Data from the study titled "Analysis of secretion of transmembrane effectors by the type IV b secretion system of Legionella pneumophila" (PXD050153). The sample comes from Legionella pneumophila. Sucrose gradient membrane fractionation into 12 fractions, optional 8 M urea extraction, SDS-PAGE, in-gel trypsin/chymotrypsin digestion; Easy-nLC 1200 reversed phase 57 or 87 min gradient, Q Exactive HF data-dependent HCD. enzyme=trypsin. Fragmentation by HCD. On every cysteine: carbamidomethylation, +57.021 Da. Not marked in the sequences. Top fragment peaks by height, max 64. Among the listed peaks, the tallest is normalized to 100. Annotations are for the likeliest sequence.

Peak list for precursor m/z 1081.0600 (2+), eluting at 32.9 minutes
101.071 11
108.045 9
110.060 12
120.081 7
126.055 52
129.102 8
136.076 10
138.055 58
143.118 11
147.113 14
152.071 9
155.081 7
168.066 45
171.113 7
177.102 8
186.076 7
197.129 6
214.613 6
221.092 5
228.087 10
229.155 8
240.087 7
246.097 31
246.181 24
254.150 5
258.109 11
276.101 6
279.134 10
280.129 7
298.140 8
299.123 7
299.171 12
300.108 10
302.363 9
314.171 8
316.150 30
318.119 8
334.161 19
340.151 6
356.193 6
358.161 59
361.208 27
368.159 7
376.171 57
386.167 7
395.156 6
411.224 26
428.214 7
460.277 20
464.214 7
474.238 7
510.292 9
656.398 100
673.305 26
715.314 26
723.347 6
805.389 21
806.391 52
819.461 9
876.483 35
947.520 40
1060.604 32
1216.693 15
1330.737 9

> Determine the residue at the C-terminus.
K, that is, lysine.

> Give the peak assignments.
y1 +K (147.113), y2 +V (246.181), y3 +D (361.208), y4 +V (460.277), y6 +PV (656.398), y7 +Y (819.461), y8 +G (876.483), y9 +A (947.520), y10 +I (1060.604), y12 +GV (1216.693), y13 +N (1330.737), b2 +GI (171.113), b3 +Q (299.171), b4 +E (428.214), y1-H2O (129.102), y2-NH3 (229.155), a2 (143.118), internal VVD (314.171), internal QEQ-H2O (368.159), internal QEQ (386.167), internal PVVD (411.224), internal PVVDV (510.292), immonium Q (101.071), immonium Y (136.076)

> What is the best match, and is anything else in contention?
GIQEQM[+15.9949]QNGVIAGYPVVDVK
Certainty: good

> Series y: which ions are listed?
y1, y2, y3, y4, y6, y7, y8, y9, y10, y12 and y13.

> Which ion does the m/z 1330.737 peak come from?
m/z 1330.737 is y13: the last 13 residues (NGVIAGYPVVDVK), charge 1+.